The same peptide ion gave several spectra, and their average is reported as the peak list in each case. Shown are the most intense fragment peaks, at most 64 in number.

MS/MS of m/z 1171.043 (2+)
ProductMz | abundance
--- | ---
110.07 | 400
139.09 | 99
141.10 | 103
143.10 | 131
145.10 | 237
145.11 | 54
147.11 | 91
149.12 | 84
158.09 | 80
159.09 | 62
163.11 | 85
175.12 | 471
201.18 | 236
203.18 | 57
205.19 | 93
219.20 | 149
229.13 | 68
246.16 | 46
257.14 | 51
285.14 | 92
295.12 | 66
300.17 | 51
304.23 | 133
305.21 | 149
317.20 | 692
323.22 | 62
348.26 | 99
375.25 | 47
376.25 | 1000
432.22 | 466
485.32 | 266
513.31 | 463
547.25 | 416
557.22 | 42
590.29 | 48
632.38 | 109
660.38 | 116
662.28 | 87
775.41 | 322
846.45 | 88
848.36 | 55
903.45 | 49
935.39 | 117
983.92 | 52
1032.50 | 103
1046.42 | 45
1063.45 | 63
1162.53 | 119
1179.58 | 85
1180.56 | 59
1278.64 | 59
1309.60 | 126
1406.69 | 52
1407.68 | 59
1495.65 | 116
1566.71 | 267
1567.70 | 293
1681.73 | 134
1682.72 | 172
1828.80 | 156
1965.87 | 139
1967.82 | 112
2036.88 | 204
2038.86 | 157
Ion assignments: y1 +R = 175.12, y2 +A = 246.16, y3 +A = 317.20, y4 +D = 432.22, y5 +D = 547.25, y6 +D = 662.28, y7 +W = 848.36, y8 +S = 935.39, y9 +Q = 1063.45, y10 +V = 1162.53, y11 +F = 1309.60, y13 +GE = 1495.65, y14 +A = 1566.71, y15 +D = 1681.73, y16 +F = 1828.80, y17 +H = 1965.87, b1 +(itraq8)-A = 376.25, b2 +H = 513.31, b3 +F = 660.38, b4 +D = 775.41, b5 +A = 846.45, b7 +GE = 1032.50, b8 +F = 1179.58, b9 +V = 1278.64, b10 +Q = 1406.69, y1-NH3 = 158.09, y2-NH3 = 229.13, y3-NH3 = 300.17, y9-NH3 = 1046.42, a1 = 348.26, a2 = 485.32, a3 = 632.38, internal-HF-CO = 257.14, internal-HF = 285.14, H immonium = 110.07, W immonium = 159.09, cleaved tag = 305.21, b10 13C = 1407.68, y14 13C = 1567.70, y15 13C = 1682.72
Rank 1: (itraq8)-AHFDAGEFVQSWDDDAAR
Est. probability: 99%
Lower-ranked matches: -
Modifications: an iTRAQ 8-plex tag on the N-terminus
Formula: C96[13C]7H145N28[15N]O34
Calculated mass: 2340.0714 Da
Share of listed intensity explained: 76%
Bond coverage: 16 of 17
Protein match: Hydrogenase-1 small chain (hyaA, P69739)
Location: 239-256
Stretches of unproven order: G6-E7

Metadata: The sample comes from Escherichia coli. Fragmentation = HCD.